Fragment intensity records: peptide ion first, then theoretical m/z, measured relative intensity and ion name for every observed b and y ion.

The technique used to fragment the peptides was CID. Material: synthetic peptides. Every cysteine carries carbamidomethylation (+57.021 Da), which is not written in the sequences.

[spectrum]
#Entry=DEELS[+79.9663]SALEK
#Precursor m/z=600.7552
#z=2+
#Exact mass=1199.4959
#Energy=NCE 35
Ion m/z	abundance	Ion
245.077	61	b(2)
274.158	4	y(5)^2
276.155	29	y(2)
357.657	21	y(6)^2
374.119	83	b(3)
389.239	38	y(3)
414.199	6	y(7)^2
460.277	24	y(4)
478.720	23	y(8)^2
487.203	61	b(4)
543.242	100	y(9)^2
547.309	32	y(5)
714.307	91	y(6)
741.234	8	b(6)
812.271	18	b(7)
827.391	66	y(7)
925.355	8	b(8)
956.434	70	y(8)
1054.398	16	b(9)

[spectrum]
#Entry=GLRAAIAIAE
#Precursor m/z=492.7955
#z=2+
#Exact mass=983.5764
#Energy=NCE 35
Ion m/z	abundance	Ion
148.060	10	y(1)
171.113	2	b(2)
219.098	52	y(2)
235.148	6	b(5)^2
291.690	6	b(6)^2
327.214	6	b(3)
332.182	14	y(3)
383.750	27	b(8)^2
398.251	4	b(4)
403.219	20	y(4)
407.743	5	y(8)^2
419.269	85	b(9)^2
464.285	13	y(9)^2
469.288	32	b(5)
516.303	5	y(5)
582.372	26	b(6)
587.340	4	y(6)
653.409	63	b(7)
658.377	4	y(7)
766.493	100	b(8)
814.478	1	y(8)
837.531	37	b(9)

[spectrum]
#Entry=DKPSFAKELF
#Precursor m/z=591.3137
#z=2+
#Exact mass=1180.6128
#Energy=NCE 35
Ion m/z	abundance	Ion
244.129	8	b(2)
279.170	3	y(2)
387.711	2	b(7)^2
428.214	1	b(4)
452.232	2	b(8)^2
469.753	22	y(8)^2
508.774	36	b(9)^2
533.800	40	y(9)^2
536.308	5	y(4)
575.282	3	b(5)
607.345	5	y(5)
646.320	4	b(6)
754.413	5	y(6)
774.414	11	b(7)
841.445	5	y(7)
903.457	3	b(8)
938.498	100	y(8)
1016.541	5	b(9)

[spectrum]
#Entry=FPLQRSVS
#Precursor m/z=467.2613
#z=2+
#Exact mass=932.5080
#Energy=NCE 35
Ion m/z	abundance	Ion
245.128	11	b(2)
292.150	2	y(3)
321.690	4	b(5)^2
345.201	10	y(6)^2
358.213	8	b(3)
365.206	4	b(6)^2
393.727	100	y(7)^2
414.740	49	b(7)^2
448.251	12	y(4)
486.271	2	b(4)
576.310	16	y(5)
642.372	5	b(5)
689.394	35	y(6)
729.404	3	b(6)
786.447	9	y(7)
828.473	3	b(7)

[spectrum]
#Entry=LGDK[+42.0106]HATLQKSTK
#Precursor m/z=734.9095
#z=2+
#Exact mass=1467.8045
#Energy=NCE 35
Ion m/z	abundance	Ion
248.160	5	y(2)
286.140	2	b(3)
335.193	24	y(3)
456.245	7	b(4)
463.287	17	y(4)
503.769	2	b(9)^2
507.291	2	y(9)^2
567.817	3	b(10)^2
591.346	15	y(5)
592.343	100	y(10)^2
593.304	60	b(5)
611.333	20	b(11)^2
649.857	22	y(11)^2
661.857	36	b(12)^2
664.341	38	b(6)
678.367	13	y(12)^2
704.430	22	y(6)
765.389	15	b(7)
805.478	45	y(7)
876.515	56	y(8)
878.473	22	b(8)
1006.532	48	b(9)
1013.574	50	y(9)
1134.627	31	b(10)
1183.679	2	y(10)
1221.659	2	b(11)
1322.706	4	b(12)

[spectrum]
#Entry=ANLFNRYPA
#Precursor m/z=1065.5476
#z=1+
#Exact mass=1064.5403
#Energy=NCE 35
Ion m/z	abundance	Ion
446.240	2	b(4)
506.272	4	y(4)
560.283	3	b(5)
620.315	4	y(5)
716.384	100	b(6)
767.383	5	y(6)
879.447	46	b(7)
880.468	11	y(7)
976.500	14	b(8)
994.510	52	y(8)

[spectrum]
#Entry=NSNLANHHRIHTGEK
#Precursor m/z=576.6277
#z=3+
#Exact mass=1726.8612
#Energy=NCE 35
Ion m/z	abundance	Ion
202.082	15	b(2)
316.125	7	b(3)
420.738	8	y(7)^2
429.209	8	b(4)
434.225	4	y(4)
489.267	23	y(8)^2
500.246	4	b(5)
522.758	8	b(9)^2
557.797	11	y(9)^2
571.283	8	y(5)
614.818	25	y(10)^2
647.829	8	b(11)^2
650.337	75	y(11)^2
684.367	3	y(6)
698.353	12	b(12)^2
706.879	56	y(12)^2
726.864	4	b(13)^2
751.348	7	b(7)
763.900	100	y(13)^2
791.385	41	b(14)^2
807.416	21	y(14)^2
888.407	1	b(8)

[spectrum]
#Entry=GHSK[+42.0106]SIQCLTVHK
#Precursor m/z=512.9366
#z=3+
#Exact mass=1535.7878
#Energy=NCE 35
Ion m/z	abundance	Ion
147.113	2	y(1)
195.088	16	b(2)
242.648	3	y(4)^2
270.132	5	b(5)^2
282.120	2	b(3)
284.172	8	y(2)
299.190	3	y(5)^2
326.674	7	b(6)^2
379.205	9	y(6)^2
383.240	7	y(3)
390.704	6	b(7)^2
443.234	10	y(7)^2
452.225	7	b(4)
470.719	14	b(8)^2
484.288	31	y(4)
499.776	5	y(8)^2
527.261	5	b(9)^2
539.257	14	b(5)
543.292	4	y(9)^2
577.785	3	b(10)^2
597.372	21	y(5)
627.319	13	b(11)^2
628.345	19	y(10)^2
652.341	15	b(6)
671.861	100	y(11)^2
695.848	38	b(12)^2
740.390	4	y(12)^2
757.403	46	y(6)
780.400	9	b(7)
885.461	13	y(7)
940.431	2	b(8)
1085.577	2	y(9)
1253.631	1	b(11)

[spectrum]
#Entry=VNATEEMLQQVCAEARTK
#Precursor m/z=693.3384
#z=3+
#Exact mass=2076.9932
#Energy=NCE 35
Ion m/z	abundance	Ion
214.119	6	b(2)
285.156	5	b(3)
386.203	2	b(4)
475.299	1	y(4)
515.246	2	b(5)
531.772	1	y(9)^2
595.801	5	y(10)^2
644.289	2	b(6)
652.343	7	y(11)^2
675.378	5	y(6)
717.863	12	y(12)^2
782.385	28	y(13)^2
846.906	54	y(14)^2
888.413	3	b(8)
897.430	56	y(15)^2
932.948	100	y(16)^2
934.477	43	y(8)
989.970	19	y(17)^2